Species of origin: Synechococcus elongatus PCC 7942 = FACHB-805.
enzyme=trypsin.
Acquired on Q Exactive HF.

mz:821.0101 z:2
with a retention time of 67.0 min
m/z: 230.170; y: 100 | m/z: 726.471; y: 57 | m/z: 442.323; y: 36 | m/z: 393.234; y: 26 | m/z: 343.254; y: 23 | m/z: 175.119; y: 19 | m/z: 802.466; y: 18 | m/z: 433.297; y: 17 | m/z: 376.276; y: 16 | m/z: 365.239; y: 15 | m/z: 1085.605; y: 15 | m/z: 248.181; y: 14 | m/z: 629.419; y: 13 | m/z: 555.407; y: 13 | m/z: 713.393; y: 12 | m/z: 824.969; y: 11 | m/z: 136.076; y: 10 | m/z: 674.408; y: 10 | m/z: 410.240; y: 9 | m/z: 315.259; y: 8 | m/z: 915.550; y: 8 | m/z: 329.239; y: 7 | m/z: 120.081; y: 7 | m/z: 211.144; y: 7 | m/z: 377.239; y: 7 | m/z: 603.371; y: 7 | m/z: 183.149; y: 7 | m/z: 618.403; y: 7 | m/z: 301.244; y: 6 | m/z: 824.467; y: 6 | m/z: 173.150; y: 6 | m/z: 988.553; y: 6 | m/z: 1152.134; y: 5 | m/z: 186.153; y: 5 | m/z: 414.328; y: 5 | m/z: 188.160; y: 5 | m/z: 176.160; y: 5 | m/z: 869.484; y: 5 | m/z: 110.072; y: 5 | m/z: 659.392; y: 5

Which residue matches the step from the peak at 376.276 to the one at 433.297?
Taking the difference yields 57.021, in agreement with glycine (G), residue mass 57.021.

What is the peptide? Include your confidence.
[+229.1629]-YPLAQLPPVGK[+229.1629]
Match probability: 99%

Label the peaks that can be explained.
* 136.076 = Y immonium
* 230.170 = intact tag
* 365.239 = a1+
* 376.276 = y1+
* 393.234 = b1+
* 410.240 = int. PLAQ
* 433.297 = y2+
* 603.371 = b3+
* 629.419 = y4+
* 674.408 = b4+
* 726.471 = y5+
* 802.466 = b5+
* 915.550 = b6+

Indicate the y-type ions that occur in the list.
y1, y2, y4 and y5.

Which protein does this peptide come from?
Cold shock protein (Synpcc7942_1911, Q31LX8), residues 186 to 196; number of other genes with the same peptide: 1.

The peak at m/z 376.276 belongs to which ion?
m/z 376.276 represents y1+, namely the last residue (K), charge 1+.